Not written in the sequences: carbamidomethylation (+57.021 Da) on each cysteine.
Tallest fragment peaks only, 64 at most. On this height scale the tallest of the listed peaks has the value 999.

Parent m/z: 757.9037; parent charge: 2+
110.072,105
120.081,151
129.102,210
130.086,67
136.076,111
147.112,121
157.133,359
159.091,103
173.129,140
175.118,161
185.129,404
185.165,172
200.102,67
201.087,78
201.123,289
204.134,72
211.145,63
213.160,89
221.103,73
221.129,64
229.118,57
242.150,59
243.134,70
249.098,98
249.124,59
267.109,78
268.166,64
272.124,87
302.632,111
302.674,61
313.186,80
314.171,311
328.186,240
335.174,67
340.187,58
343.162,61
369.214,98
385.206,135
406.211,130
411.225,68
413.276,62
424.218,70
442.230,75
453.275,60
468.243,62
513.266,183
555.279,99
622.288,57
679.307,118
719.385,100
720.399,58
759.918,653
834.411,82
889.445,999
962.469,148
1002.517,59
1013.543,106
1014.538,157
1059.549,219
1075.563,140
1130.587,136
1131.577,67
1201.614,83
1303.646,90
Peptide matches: {"ALEAAGLPLGSEAMGK": "firm"}
Modified residues: none
Monoisotopic mass: 1513.7810 Da
Precursor mass error: +7.8 ppm
Explained intensity: 50%
Backbone bonds with an ion: 12 of 15
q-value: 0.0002
From protein: 3-oxoacyl-[acyl-carrier-protein] synthase (LOC100838454, I1H029)
Taxon: Brachypodium distachyon
Stretches of unproven order: A1-L2, P8-L9, S11-E12
Fragment matches: {"147.112": "y1", "204.134": "y2", "335.174": "y3", "406.211": "y4", "622.288": "y6", "679.307": "y7", "889.445": "y9", "1002.517": "y10", "1059.549": "y11", "1130.587": "y12", "1201.614": "y13", "185.129": "b2", "314.171": "b3", "385.206": "b4", "513.266": "b6", "129.102": "y1-H2O", "130.086": "y1-NH3", "157.133": "a2", "200.102": "int AAG", "201.087": "int EA", "211.145": "int LP", "242.150": "int AGL", "243.134": "int LE", "268.166": "int GLP", "272.124": "int EAA", "313.186": "int AAGL", "555.279": "int PLGSEA"}

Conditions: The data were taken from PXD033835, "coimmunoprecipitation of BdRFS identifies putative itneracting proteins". The sample analysed here came from Brachypodium distachyon. Conditions of this sample: material: leaf; health: healthy; extract: co-immunoprecipitation eluate, in-gel trypsin digest. The proteins were cleaved with trypsin. Acquisition details: instrument Q Exactive HF, fragmentation HCD.